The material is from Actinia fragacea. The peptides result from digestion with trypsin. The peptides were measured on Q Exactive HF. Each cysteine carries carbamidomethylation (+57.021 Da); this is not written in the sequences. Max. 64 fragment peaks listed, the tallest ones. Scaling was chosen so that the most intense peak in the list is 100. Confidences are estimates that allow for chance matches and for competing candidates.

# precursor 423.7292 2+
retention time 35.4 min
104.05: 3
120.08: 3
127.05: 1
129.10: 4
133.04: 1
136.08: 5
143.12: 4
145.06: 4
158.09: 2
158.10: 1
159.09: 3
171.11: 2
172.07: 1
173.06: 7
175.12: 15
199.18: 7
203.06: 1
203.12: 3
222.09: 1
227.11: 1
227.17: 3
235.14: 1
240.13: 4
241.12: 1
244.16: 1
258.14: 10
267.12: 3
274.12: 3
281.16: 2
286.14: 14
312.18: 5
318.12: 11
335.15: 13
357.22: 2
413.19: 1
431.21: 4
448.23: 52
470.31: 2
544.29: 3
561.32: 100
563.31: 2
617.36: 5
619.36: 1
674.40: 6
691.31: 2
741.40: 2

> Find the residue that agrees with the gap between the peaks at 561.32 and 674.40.
Peak-to-peak difference 113.08; matches leucine or isoleucine (L/I), residue mass 113.08.

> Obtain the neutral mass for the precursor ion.
By the relation M = (m/z − 1.00728) × 2, M is 845.444 Da.

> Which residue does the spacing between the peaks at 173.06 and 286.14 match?
A difference of 113.08 is observed; it matches leucine or isoleucine (L/I), residue mass 113.08.

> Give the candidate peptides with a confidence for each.
DGIILCR (98%)

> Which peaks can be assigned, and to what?
y4 at 561.32, y3 at 448.23, y1 at 175.12, b3 at 286.14, y2 at 335.15, y2-NH3 at 318.12, a3 at 258.14, internal II-CO at 199.18, b2 at 173.06, y5 at 674.40, y3-NH3 at 431.21, internal GI-CO at 143.12, a2 at 145.06, internal II at 227.17, y4-NH3 at 544.29, internal LC at 274.12, y4²⁺ at 281.16, y1-NH3 at 158.09, internal GI at 171.11, imm. C(cam) at 133.04

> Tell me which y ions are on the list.
y1, y2, y3, y4 and y5.

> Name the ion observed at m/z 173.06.
Assignment for m/z 173.06: b2, i.e. the first 2 residues (DG), charge 1+.